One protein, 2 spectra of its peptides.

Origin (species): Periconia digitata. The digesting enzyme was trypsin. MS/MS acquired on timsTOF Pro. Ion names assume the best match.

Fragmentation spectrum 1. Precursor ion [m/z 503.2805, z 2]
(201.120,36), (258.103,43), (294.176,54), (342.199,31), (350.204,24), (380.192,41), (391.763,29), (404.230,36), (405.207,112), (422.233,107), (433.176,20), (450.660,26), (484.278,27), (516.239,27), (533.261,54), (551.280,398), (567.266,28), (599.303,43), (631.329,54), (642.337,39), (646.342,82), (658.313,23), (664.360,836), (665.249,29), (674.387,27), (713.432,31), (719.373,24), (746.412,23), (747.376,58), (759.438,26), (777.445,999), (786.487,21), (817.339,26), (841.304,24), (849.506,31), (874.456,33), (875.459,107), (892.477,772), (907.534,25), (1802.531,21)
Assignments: 294.176 -> y2 +FK | 422.233 -> y3 +Q | 551.280 -> y4 +E | 664.360 -> y5 +L | 777.445 -> y6 +L | 892.477 -> y7 +D | 342.199 -> b3 +LDL | 405.207 -> y3-17 | 533.261 -> y4-18 | 646.342 -> y5-18 | 759.438 -> y6-18 | 874.456 -> y7-18 | 875.459 -> y7-17 | 201.120 -> a2
Candidate sequences: {"LDLLEQFK": 0.99}

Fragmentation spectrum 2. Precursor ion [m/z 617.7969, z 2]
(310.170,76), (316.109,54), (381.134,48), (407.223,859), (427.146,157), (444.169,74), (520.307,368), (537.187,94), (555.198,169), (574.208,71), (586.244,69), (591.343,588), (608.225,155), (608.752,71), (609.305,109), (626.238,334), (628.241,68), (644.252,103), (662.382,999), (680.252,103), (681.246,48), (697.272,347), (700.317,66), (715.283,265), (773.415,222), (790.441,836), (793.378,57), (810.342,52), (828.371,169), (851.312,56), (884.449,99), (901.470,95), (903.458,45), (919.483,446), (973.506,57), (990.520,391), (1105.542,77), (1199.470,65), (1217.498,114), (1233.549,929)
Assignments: 310.170 -> y2 +YK | 407.223 -> y3 +P | 520.307 -> y4 +L | 591.343 -> y5 +A | 662.382 -> y6 +A | 790.441 -> y7 +Q | 919.483 -> y8 +E | 990.520 -> y9 +A | 1105.542 -> y10 +D | 316.109 -> b3 +EDA | 644.252 -> b6 +EQA | 715.283 -> b7 +A | 828.371 -> b8 +L | 773.415 -> y7-17 | 901.470 -> y8-18 | 973.506 -> y9-17 | 427.146 -> b4-18 | 555.198 -> b5-18 | 626.238 -> b6-18 | 697.272 -> b7-18 | 810.342 -> b8-18 | 444.169 -> internal-DAEQ
Candidate sequences: {"EDAEQAALPYK": 0.99}

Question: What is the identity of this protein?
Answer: Nuclear movement protein nudC (PDIGIT_LOCUS8726, A0A9W4UG99).

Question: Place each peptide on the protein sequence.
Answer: EDAEQAALPYK (21-31), LDLLEQFK (169-176).

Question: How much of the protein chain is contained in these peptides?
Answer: Coverage: 19 of 190 residues, 10%.